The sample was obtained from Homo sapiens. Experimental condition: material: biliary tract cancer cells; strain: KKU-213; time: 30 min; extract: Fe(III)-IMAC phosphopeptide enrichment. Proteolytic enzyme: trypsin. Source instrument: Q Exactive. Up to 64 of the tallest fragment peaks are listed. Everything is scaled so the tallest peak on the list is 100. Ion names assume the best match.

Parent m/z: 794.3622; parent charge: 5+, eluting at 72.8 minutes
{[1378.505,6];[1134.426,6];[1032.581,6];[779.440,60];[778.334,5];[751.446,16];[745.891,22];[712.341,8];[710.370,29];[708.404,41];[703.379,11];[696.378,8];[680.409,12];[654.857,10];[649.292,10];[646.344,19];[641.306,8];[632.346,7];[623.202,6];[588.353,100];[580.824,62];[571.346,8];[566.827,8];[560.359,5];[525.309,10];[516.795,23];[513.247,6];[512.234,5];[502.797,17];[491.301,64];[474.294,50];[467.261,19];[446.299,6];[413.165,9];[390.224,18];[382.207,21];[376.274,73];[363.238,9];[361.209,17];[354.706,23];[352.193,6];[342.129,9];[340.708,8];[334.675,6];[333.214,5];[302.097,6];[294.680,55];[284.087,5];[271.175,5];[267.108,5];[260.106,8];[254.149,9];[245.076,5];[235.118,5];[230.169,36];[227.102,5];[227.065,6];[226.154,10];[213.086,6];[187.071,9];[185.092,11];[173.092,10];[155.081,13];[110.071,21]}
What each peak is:
376.27  y1+
491.30  y2+
588.35  y3+
294.68  y3++
703.38  y4+
352.19  y4++
1134.43  y18++
361.21  b1+
474.29  b2+
571.35  b3+
708.40  b4+
354.71  b4++
779.44  b5+
390.22  b5++
467.26  b7++
1032.58  b8+
516.80  b8++
580.82  b9++
646.34  b10++
710.37  b11++
745.89  b12++
333.21  a1+
446.30  a2+
680.41  a4+
751.45  a5+
155.08  PG internal
185.09  DP-CO internal
187.07  DA internal
213.09  DP internal
227.07  ED-H2O internal
227.10  PE internal
235.12  PH internal
245.08  ED internal
254.15  PGV internal
260.11  QM internal
267.11  HE internal
284.09  GDE-H2O internal
302.10  GDE internal
342.13  PED internal
382.21  PGVQ internal
413.17  PEDA internal
512.23  PEDAV internal
513.25  PGVQM internal
641.31  PGVQMQ internal
649.29  PEDAVH internal
110.07  immonium H
230.17  cleaved tag
Ranked matches:
  [TMT6plex]-MLPHAPGVQMQAIPEDAVHEDS[Phospho]GDEDGEDPDK[TMT6plex] | near certain, 99%
Mass error: +1.3 ppm
Protein's organism: Homo sapiens
Order taken from the database: P6-G7, I13-P14, E15-E28